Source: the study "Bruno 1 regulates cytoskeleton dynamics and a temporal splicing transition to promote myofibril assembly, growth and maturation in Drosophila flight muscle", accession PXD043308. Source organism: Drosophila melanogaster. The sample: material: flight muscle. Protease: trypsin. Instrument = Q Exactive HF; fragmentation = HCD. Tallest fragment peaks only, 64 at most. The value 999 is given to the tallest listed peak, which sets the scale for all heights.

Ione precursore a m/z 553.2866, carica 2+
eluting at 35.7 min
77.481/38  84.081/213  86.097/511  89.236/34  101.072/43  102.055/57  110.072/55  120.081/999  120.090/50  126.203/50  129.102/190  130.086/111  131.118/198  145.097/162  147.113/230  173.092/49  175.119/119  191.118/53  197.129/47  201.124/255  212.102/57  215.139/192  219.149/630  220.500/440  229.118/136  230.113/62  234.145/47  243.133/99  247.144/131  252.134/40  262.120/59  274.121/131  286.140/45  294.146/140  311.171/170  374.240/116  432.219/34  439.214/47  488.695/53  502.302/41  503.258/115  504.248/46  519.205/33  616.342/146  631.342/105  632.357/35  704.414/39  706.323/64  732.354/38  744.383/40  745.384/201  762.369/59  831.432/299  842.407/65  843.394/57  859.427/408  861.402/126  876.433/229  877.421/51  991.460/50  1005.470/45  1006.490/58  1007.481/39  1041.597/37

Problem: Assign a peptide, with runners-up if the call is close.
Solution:
  VFNNEQNLK: firm

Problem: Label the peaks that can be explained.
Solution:
m/z 84.081: immonium K-NH3
m/z 86.097: immonium L/I
m/z 101.072: immonium Q
m/z 102.055: immonium E
m/z 120.081: immonium F
m/z 129.102: y1-H2O
m/z 130.086: y1-NH3
m/z 147.113: y1
m/z 219.149: a2
m/z 247.144: b2
m/z 262.120: int(FN)
m/z 374.240: y3
m/z 502.302: y4
m/z 631.342: y5
m/z 745.384: y6
m/z 842.407: y7-NH3
m/z 859.427: y7
m/z 1006.490: y8
Probably mixed in: VEGLTEEEAK, charge 2, m/z 552.77; its peaks: b2 229.118, b3 286.140, y6 706.323, y8 876.433, y9 1005.470